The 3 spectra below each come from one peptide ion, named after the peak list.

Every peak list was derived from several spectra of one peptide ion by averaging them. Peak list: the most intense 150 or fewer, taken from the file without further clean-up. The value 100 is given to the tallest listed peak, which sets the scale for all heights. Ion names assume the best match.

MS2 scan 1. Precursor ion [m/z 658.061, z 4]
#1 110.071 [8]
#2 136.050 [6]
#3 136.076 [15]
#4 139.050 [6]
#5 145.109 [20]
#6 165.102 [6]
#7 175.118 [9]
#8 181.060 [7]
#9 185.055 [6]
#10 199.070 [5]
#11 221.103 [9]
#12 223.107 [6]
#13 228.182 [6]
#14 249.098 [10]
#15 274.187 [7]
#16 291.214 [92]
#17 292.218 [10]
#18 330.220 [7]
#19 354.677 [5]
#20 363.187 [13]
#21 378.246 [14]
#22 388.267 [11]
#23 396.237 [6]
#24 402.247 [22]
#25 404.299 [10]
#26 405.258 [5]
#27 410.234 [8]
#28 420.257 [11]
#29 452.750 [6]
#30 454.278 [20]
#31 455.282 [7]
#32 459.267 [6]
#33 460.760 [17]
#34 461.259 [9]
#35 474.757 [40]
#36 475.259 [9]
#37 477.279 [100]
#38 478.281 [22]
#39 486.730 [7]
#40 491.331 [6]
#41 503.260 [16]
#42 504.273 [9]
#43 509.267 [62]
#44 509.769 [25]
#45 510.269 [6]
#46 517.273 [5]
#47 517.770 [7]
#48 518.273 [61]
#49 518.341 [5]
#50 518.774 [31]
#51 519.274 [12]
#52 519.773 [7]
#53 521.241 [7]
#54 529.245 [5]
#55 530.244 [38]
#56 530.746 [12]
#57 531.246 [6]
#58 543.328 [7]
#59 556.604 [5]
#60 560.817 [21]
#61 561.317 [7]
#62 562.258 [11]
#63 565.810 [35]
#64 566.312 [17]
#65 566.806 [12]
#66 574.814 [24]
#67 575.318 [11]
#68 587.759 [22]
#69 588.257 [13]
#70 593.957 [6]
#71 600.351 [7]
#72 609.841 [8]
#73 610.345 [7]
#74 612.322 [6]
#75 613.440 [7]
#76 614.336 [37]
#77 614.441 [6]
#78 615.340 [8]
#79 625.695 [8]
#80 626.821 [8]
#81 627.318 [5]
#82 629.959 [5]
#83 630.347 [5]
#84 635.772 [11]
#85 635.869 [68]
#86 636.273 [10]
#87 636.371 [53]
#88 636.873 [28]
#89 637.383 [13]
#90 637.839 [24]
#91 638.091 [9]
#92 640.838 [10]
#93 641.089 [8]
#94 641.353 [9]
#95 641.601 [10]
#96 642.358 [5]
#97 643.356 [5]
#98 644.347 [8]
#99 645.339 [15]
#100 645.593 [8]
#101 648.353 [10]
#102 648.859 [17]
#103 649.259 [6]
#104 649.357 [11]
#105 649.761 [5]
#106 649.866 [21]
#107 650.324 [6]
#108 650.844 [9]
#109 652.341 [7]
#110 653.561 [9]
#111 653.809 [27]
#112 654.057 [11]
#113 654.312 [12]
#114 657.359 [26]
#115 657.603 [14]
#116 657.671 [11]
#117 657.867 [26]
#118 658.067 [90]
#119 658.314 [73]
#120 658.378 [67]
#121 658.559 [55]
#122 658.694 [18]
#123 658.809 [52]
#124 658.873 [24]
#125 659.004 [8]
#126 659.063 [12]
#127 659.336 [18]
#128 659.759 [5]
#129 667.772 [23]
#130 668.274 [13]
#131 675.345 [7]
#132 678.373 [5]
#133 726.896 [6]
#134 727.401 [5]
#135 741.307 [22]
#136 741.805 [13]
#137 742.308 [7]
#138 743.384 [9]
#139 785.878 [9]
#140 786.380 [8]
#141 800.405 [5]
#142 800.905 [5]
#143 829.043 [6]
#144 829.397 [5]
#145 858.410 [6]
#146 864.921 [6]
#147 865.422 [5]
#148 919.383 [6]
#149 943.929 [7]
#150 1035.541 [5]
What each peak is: 477.279 (y(3)), 291.214 (y(1)), 658.067 (precursor++++), 658.314 (precursor++++ isotope), 509.267 (b(6)-H2O++), 518.273 (b(6)++), 658.559 (precursor++++ 2nd isotope), 658.809 (precursor++++ 3rd isotope), 474.757 (b(5)++), 530.244 (y(8)++), 614.336 (y(4)), 565.810 (b(7)-H2O++), 518.774 (b(6)++ isotope), 653.809 (precursor-NH3++++), 509.769 (b(6)-H2O++ isotope), 574.814 (b(7)++), 667.772 (y(10)++), 741.307 (y(11)++), 478.281 (y(3) isotope), 587.759 (y(9)++), 402.247 (y(2)-H2O), 145.109 (tag ion), 566.312 (b(7)-H2O++ isotope), 668.274 (y(10)++ isotope), 363.187 (y(5)-H2O++), 588.257 (y(9)++ isotope), 741.805 (y(11)++ isotope), 519.274 (b(6)++ 2nd isotope), 654.312 (precursor-NH3++++ 2nd isotope), 566.806 (b(7)-H2O++ 2nd isotope), 530.746 (y(8)++ isotope), 420.257 (y(2)), 575.318 (b(7)++ isotope), 654.057 (precursor-NH3++++ isotope), 648.353 (b(8)++), 292.218 (y(1) isotope), 653.561 (precursor-H2O++++), 475.259 (b(5)++ isotope), 785.878 (b(10)++), 743.384 (y(5)), 110.071 (imm H), 615.340 (y(4) isotope), 786.380 (b(10)++ isotope), 410.234 (b(4)++), 742.308 (y(11)++ 2nd isotope), 330.220 (b(3)++), 486.730 (y(7)++), 943.929 (b(13)++), 274.187 (y(1)-NH3), 521.241 (y(8)-H2O++), 519.773 (b(6)++ 3rd isotope), 858.410 (y(6)), 510.269 (b(6)-H2O++ 2nd isotope), 531.246 (y(8)++ 2nd isotope), 459.267 (y(3)-H2O), 1035.541 (b(6)), 829.397 (b(11)++)
Call: (+144.10)-LK(+144.10)EC(+57.02)ESIFC(+57.02)DSNDEHGEK(+144.10)
P(correct): 99%
Lower-ranked matches: none
Residues the ladder does not order: L1-E3

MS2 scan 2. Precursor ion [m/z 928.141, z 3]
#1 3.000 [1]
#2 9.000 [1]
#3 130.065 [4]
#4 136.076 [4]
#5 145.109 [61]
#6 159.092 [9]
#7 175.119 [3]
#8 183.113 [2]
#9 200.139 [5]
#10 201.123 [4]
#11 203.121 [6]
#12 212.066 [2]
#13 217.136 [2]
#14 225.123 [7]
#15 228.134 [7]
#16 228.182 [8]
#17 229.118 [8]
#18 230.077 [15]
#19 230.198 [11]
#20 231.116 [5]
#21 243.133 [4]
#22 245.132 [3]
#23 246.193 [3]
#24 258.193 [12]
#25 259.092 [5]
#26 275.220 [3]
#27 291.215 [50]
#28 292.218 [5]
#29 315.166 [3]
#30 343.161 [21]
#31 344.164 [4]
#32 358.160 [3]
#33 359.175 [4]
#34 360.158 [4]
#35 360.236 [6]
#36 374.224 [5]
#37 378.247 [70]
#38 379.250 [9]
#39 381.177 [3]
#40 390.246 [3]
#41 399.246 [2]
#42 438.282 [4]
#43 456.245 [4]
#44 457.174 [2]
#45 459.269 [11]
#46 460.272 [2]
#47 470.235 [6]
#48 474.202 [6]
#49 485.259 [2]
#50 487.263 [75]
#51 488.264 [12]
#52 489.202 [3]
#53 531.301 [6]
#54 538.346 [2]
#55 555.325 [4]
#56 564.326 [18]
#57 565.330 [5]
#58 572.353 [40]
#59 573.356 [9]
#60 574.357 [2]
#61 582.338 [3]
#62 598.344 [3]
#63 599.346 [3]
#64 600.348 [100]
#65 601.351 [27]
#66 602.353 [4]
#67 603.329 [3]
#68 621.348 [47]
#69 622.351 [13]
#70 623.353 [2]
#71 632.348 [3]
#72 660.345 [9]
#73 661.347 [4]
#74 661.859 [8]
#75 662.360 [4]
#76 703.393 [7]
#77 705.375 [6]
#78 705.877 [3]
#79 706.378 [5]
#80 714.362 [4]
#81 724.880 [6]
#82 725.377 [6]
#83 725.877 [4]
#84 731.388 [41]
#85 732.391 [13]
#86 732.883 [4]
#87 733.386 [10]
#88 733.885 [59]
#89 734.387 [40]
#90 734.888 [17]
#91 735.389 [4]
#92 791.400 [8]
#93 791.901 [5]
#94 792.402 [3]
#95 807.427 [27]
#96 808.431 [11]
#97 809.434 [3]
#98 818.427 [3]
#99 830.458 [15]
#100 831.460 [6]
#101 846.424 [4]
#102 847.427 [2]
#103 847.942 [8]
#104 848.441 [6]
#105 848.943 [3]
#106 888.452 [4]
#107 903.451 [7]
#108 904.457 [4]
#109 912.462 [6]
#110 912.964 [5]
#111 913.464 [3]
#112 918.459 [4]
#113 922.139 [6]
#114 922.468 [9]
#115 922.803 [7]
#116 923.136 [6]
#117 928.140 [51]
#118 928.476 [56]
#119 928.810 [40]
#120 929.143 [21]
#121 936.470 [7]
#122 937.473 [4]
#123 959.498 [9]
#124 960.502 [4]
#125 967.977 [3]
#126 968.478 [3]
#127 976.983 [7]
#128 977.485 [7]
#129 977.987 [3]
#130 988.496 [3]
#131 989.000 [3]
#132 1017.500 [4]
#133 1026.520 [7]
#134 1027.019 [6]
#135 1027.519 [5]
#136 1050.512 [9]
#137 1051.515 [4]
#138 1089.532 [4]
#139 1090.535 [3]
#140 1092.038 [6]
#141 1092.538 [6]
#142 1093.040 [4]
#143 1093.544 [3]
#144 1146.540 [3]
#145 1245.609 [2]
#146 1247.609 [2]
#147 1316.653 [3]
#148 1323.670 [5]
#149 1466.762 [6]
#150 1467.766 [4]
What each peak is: 600.348 (b(4)), 487.263 (b(3)), 378.247 (y(2)), 145.109 (tag ion), 733.885 (y(10)++), 928.476 (precursor+++ isotope), 928.140 (precursor+++), 291.215 (y(1)), 621.348 (y(4)), 731.388 (b(5)), 734.387 (y(10)++ isotope), 572.353 (a(4)), 928.810 (precursor+++ 2nd isotope), 601.351 (b(4) isotope), 807.427 (y(5)), 929.143 (precursor+++ 3rd isotope), 343.161 (int. DNL), 564.326 (y(3)), 734.888 (y(10)++ 2nd isotope), 830.458 (b(6)), 230.077 (int. DN), 622.351 (y(4) isotope), 732.391 (b(5) isotope), 258.193 (b(1)), 488.264 (b(3) isotope), 808.431 (y(5) isotope), 459.269 (a(3)), 230.198 (a(1)), 733.386 (b(5) 2nd isotope), 573.356 (a(4) isotope), 922.468 (precursor-H2O+++ isotope), 379.250 (y(2) isotope), 159.092 (imm W), 959.498 (b(7)), 1050.512 (y(7)), 791.400 (y(11)++), 229.118 (int. VE), 847.942 (y(12)++), 661.859 (y(8)++), 976.983 (y(14)++), 225.123 (int. EL-H2O), 922.803 (precursor-H2O+++ 2nd isotope), 1026.520 (y(15)++), 903.451 (y(13)-H2O++), 228.134 (int. NL), 936.470 (y(6)), 977.485 (y(14)++ isotope), 703.393 (a(5)), 360.236 (y(2)-H2O), 1092.038 (y(16)++), 1027.019 (y(15)++ isotope), 831.460 (b(6) isotope), 1092.538 (y(16)++ isotope), 922.139 (precursor-H2O+++), 912.462 (y(13)++), 725.377 (y(10)-NH3++), 531.301 (int. GSK(+144.10)N), 474.202 (int. DNLM), 1466.762 (y(10)), 470.235 (b(3)-NH3), 923.136 (precursor-H2O+++ 3rd isotope), 203.121 (int. MV-CO), 724.880 (y(10)-H2O++), 705.375 (y(9)++), 848.441 (y(12)++ isotope), 292.218 (y(1) isotope), 912.964 (y(13)++ isotope), 259.092 (int. EE), 231.116 (int. MV), 200.139 (int. NL-CO), 565.330 (y(3) isotope), 791.901 (y(11)++ isotope), 1027.519 (y(15)++ 2nd isotope), 706.378 (y(9)++ 2nd isotope), 360.158 (int. MVE), 1093.040 (y(16)++ 2nd isotope), 243.133 (int. EL), 735.389 (y(10)++ 3rd isotope), 1051.515 (y(7) isotope), 1467.766 (y(10) isotope), 714.362 (b(5)-NH3), 602.353 (b(4) 2nd isotope), 918.459 (y(6)-H2O), 344.164 (int. DNL isotope), 662.360 (y(8)++ isotope), 960.502 (b(7) isotope), 359.175 (int. NLM), 725.877 (y(10)-NH3++ isotope), 201.123 (int. VE-CO), 937.473 (y(6) isotope), 245.132 (int. LM), 977.987 (y(14)++ 2nd isotope), 848.943 (y(12)++ 2nd isotope), 705.877 (y(9)++ isotope), 582.338 (b(4)-H2O), 968.478 (y(14)-H2O++ isotope), 967.977 (y(14)-H2O++), 809.434 (y(5) 2nd isotope), 988.496 (b(15)++), 358.160 (int. VEE), 489.202 (int. MVEE), 603.329 (y(4)-H2O), 989.000 (b(15)++ isotope), 1093.544 (y(16)++ 3rd isotope), 792.402 (y(11)++ 2nd isotope), 913.464 (y(13)++ 2nd isotope), 1316.653 (b(10)), 623.353 (y(4) 2nd isotope), 460.272 (a(3) isotope), 574.357 (a(4) 2nd isotope), 217.136 (int. LM-CO)
Call: (+144.10)-IDNLMVEELDGSK(+144.10)NEWGWSK(+144.10)
P(correct): 99%
Lower-ranked matches: none
Source protein: Enolase (ENO, Q8IJN7); Residues the ladder does not order: D2-N3

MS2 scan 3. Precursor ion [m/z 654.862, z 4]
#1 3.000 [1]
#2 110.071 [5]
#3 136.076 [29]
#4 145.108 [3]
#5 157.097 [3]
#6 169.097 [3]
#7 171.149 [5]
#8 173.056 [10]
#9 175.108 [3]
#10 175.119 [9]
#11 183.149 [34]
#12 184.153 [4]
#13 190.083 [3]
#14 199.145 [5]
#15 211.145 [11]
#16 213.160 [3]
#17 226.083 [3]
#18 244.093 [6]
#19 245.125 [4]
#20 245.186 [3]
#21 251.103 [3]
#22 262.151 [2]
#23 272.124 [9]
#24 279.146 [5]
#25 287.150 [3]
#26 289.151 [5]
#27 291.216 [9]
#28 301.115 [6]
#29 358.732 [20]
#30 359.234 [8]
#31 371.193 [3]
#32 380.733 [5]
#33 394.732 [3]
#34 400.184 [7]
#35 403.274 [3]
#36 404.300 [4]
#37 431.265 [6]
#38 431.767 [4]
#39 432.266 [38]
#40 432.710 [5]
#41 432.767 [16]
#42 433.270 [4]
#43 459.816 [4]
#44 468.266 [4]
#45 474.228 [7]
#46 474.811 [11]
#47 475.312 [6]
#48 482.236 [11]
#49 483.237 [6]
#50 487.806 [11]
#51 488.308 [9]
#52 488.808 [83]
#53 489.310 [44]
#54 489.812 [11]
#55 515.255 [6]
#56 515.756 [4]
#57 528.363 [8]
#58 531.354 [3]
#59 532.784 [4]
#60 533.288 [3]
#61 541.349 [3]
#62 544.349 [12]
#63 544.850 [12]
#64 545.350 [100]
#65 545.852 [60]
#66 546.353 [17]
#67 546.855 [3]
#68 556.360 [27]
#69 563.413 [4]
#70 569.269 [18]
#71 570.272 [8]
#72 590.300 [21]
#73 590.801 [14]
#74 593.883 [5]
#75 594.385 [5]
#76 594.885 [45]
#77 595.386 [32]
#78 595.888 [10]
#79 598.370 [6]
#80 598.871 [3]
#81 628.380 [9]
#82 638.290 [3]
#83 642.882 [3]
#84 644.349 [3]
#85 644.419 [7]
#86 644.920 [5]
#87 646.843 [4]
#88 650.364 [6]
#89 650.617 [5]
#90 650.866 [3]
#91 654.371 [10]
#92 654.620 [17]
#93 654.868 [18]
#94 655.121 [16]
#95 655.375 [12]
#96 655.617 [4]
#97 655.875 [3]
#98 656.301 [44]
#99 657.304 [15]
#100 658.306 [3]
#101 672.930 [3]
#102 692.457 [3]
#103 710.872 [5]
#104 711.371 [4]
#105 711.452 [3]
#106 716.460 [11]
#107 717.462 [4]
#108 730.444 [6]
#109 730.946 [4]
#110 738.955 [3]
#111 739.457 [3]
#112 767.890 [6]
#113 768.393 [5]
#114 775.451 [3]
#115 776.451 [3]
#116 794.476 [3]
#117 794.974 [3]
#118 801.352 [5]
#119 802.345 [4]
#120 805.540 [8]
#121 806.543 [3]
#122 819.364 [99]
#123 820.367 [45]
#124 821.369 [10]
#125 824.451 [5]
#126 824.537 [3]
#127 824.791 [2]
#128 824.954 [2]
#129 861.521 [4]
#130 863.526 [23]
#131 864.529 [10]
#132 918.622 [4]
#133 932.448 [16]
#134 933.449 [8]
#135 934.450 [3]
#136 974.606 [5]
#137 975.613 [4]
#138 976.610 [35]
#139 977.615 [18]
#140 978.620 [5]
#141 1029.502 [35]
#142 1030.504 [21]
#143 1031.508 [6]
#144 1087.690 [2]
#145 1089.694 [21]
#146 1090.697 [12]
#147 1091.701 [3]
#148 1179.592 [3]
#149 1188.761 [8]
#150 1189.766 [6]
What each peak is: 545.350 (b(7)++), 819.364 (y(7)), 488.808 (b(6)++), 545.852 (b(7)++ isotope), 820.367 (y(7) isotope), 594.885 (b(8)++), 489.310 (b(6)++ isotope), 432.266 (b(5)++), 976.610 (b(6)), 1029.502 (y(9)), 183.149 (int. PI-CO), 595.386 (b(8)++ isotope), 136.076 (imm Y), 863.526 (b(5)), 1030.504 (y(9) isotope), 1089.694 (b(7)), 358.732 (b(4)++), 977.615 (b(6) isotope), 654.868 (precursor++++), 569.269 (y(5)), 546.353 (b(7)++ 2nd isotope), 655.121 (precursor++++ isotope), 432.767 (b(5)++ isotope), 932.448 (y(8)), 1090.697 (b(7) isotope), 655.375 (precursor++++ 2nd isotope), 716.460 (b(4)), 211.145 (int. PI), 489.812 (b(6)++ 2nd isotope), 482.236 (y(4)), 821.369 (y(7) 2nd isotope), 864.529 (b(5) isotope), 595.888 (b(8)++ 2nd isotope), 173.056 (int. GD), 175.119 (y(1)), 272.124 (int. VGD), 933.449 (y(8) isotope), 359.234 (b(4)++ isotope), 1188.761 (b(8)), 570.272 (y(5) isotope), 400.184 (int. VGDQ), 644.419 (b(9)++), 730.444 (b(11)++), 1031.508 (y(9) 2nd isotope), 244.093 (int. DQ), 515.255 (y(9)++), 301.115 (int. GDQ), 1189.766 (b(8) isotope), 483.237 (y(4) isotope), 650.364 (precursor-H2O++++), 171.149 (int. VV-CO), 801.352 (y(7)-H2O), 199.145 (int. VV), 644.920 (b(9)++ isotope), 978.620 (b(6) 2nd isotope), 650.617 (precursor-H2O++++ isotope), 245.125 (y(2)-NH3), 802.345 (y(7)-NH3), 730.946 (b(11)++ isotope), 515.756 (y(9)++ isotope), 717.462 (b(4) isotope), 184.153 (int. PI-CO isotope), 655.617 (precursor++++ 3rd isotope), 433.270 (b(5)++ 2nd isotope), 546.855 (b(7)++ 3rd isotope), 145.108 (tag ion), 1091.701 (b(7) 2nd isotope), 251.103 (int. YS), 213.160 (int. IV), 157.097 (int. VG), 794.476 (b(12)++), 672.930 (b(10)++), 650.866 (precursor-H2O++++ 2nd isotope), 794.974 (b(12)++ isotope), 934.450 (y(8) 2nd isotope), 638.290 (y(6)-H2O), 371.193 (int. VVGD), 262.151 (y(2))
Call: (+144.10)-K(+144.10)IADFIIVVGDQPIYSSGYSR
P(correct): 99%
Lower-ranked matches: none
Source protein: Glideosome-associated protein 50 (GAP50, Q8I2X3); Residues the ladder does not order: K1-D4, Y15-S16, G18-Y19

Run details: The specimen is from Plasmodium falciparum. MS/MS fragmentation: HCD.